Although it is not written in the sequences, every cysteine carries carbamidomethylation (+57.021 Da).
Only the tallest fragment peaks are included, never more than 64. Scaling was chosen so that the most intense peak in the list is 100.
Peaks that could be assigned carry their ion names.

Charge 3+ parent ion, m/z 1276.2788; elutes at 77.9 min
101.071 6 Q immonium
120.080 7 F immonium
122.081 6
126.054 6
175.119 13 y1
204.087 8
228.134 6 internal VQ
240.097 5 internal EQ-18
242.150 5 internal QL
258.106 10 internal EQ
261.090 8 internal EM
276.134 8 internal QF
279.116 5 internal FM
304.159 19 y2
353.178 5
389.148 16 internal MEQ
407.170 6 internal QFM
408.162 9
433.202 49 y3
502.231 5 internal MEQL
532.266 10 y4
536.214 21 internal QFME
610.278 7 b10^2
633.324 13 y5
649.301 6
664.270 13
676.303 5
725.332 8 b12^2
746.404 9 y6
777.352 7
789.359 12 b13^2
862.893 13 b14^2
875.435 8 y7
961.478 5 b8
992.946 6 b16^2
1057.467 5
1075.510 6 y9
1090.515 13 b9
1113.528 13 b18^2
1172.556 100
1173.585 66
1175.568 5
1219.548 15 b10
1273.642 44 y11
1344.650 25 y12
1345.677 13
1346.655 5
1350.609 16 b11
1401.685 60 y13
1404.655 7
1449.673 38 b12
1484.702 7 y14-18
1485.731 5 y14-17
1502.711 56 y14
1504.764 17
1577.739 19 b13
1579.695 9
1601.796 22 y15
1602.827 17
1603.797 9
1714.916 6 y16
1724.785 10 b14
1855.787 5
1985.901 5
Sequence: LAEQAERYEEMVQFMEQLVTGATPAEELTVEER
Reliability: confident
Error: +1.8 ppm | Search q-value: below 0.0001 | Order not fixed by the main ion series: L1-Y8, M15-E16, T23-P24, A25-E26

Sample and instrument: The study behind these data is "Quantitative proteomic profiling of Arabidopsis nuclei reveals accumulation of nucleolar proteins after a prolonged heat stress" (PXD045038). Sample origin: Arabidopsis thaliana. Recorded for this sample: strain: Col-0; material: seedling nuclei; time: 15-day-old seedlings; medium: MS medium with 1% sucrose; extract: nuclear protein extract. Protease for the digest: trypsin. MS used: Q Exactive Plus.